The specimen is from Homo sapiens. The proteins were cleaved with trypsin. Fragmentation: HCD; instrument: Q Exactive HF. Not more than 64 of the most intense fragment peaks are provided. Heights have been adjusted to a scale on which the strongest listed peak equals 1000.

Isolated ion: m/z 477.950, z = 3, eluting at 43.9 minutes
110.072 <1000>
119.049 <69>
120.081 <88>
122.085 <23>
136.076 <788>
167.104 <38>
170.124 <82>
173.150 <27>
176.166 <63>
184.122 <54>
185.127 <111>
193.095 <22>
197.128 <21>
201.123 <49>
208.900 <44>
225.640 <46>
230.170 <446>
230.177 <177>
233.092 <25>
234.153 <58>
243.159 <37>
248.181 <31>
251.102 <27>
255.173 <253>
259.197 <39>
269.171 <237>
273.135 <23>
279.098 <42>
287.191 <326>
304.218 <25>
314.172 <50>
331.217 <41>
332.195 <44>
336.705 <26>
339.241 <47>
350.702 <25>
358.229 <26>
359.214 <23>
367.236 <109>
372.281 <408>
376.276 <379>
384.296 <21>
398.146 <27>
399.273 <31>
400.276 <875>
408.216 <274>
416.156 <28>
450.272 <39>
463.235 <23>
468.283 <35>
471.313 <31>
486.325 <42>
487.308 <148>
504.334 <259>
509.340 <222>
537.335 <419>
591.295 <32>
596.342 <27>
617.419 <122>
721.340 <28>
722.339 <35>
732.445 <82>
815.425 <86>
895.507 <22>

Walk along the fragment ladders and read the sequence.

The precursor's neutral mass is 1430.828 Da, given m/z 477.950 and charge 3+.

y series | from C-terminus | start H2O + H+ (19.018):
y1 376.276: +357.258 = K(+229.16)
y2 504.334: +128.058 = Q
y3 617.419: +113.085 = L/I
y4 732.445: +115.026 = D
y5 895.507: +163.062 = Y
Difference between MH+ and the last y ion: 536.33 = an open gap

b ions read from the N-terminal end; the starting point is a proton (1.007):
b1 287.191: +286.184 = G with the terminal +229.16
b2 400.276: +113.085 = L/I
b3 537.335: +137.059 = H
b5 815.425: +278.090 = a gap that may be D + Y, or F + M, or M + M(+15.99) (this step gives no order)
How far from the last b ion to MH+ minus water? 598.40 = an open gap

Spectrum assigned to [TMT6plex]-GLHYDIQK[TMT6plex] (calc. 1430.829 Da). These steps cannot tell L from I.

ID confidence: 99%
Peak annotations:
376.276	y1
504.334	y2
617.419	y3
732.445	y4
895.507	y5
287.191	b1
400.276	b2
537.335	b3
269.171	b3²⁺
350.702	b4²⁺
815.425	b5
408.216	b5²⁺
486.325	y2-H2O
487.308	y2-NH3
259.197	a1
372.281	a2
509.340	a3
251.102	int(YD-CO)
279.098	int(YD)
416.156	int(HYD)
110.072	immonium H
136.076	immonium Y
230.170	intact tag